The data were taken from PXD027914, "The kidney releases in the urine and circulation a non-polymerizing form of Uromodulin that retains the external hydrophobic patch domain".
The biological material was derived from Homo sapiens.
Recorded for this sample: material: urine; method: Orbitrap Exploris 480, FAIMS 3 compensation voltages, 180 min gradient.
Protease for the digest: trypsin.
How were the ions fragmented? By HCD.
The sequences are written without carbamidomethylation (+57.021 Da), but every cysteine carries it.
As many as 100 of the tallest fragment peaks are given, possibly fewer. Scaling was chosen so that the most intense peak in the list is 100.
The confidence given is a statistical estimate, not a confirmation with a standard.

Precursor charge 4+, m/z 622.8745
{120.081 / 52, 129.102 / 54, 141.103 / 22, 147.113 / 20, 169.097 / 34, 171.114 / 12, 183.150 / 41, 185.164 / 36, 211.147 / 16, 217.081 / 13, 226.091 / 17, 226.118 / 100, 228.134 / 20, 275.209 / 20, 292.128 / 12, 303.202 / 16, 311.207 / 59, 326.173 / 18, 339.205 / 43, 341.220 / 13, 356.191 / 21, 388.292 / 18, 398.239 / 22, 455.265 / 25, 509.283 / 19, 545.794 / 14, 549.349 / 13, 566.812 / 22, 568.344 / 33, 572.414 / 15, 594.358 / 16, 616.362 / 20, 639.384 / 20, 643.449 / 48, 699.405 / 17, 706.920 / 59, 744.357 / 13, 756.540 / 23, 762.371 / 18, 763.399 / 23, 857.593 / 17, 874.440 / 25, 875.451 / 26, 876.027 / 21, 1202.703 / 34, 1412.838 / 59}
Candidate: VIQNLAVPAGLPLN(+0.98)ETTLAALLKK
Probability correct: 95%
Other contenders: -
Mods: deamidation on N14 | Formula: C114H198N28O33 | Calculated monoisotopic mass: 2487.4676 Da | Intensity explained: 57% | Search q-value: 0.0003 | Neutral mass: 2487.469 Da
Labelled peaks: 129.102 = y1-18; 147.113 = y1; 185.164 = a2; 226.118 = internal PAG; 275.209 = y2; 326.173 = internal PLN(+0.98); 339.205 = internal AVPA; 341.220 = b3; 356.191 = internal IQN; 388.292 = y3; 398.239 = internal NLAV; 455.265 = b4; 568.344 = b5; 572.414 = y5; 639.384 = b6; 643.449 = y6; 706.920 = y13^2; 756.540 = y7; 857.593 = y8; 876.027 = y17^2; 1202.703 = y11; 1412.838 = y13